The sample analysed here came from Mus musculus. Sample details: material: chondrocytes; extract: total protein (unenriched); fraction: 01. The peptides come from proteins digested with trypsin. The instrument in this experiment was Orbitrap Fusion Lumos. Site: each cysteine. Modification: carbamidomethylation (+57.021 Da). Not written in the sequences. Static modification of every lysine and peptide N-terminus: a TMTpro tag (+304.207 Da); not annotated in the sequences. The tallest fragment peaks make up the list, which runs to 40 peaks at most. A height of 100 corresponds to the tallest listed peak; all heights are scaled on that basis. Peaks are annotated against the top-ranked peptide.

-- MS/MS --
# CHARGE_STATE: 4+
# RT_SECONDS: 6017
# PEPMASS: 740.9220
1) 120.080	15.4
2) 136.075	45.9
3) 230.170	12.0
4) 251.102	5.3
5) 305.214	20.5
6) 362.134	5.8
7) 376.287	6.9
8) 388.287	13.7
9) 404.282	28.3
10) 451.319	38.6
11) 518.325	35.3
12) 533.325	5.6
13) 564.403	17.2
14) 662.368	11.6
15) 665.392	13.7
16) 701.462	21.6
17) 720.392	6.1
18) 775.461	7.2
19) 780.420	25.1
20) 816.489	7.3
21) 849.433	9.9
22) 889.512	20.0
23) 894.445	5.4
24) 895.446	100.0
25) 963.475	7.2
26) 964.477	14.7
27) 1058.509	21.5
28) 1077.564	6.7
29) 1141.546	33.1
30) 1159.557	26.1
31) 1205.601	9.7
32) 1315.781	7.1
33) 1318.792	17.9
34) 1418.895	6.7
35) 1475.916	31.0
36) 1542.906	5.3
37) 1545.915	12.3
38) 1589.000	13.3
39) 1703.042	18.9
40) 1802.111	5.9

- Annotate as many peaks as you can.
  120.080 (immonium F), 136.075 (immonium Y), 305.214 (tag ion), 376.287 (a1), 404.282 (b1), 451.319 (y1), 518.325 (b2), 564.403 (y2), 665.392 (b3), 701.462 (y3), 780.420 (b4), 816.489 (y4), 895.446 (b5), 1058.509 (b6), 1141.546 (b7-H2O), 1159.557 (b7), 1418.895 (y7), 1475.916 (y8), 1589.000 (y9), 1703.042 (y10), 1802.111 (y11)

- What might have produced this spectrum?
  {"VNFDDYTVNLGGLKDHIK": 0.99}

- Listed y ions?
  y1, y2, y3, y4, y7, y8, y9, y10 and y11.

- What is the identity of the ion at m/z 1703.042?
  m/z 1703.042 is identified as y10, representing the last 10 residues (NLGGLKDHIK), charge 1+.

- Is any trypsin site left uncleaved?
  1 altogether: after K14.

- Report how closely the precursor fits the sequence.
  Computed m/z 740.9220, giving 0.0 ppm error.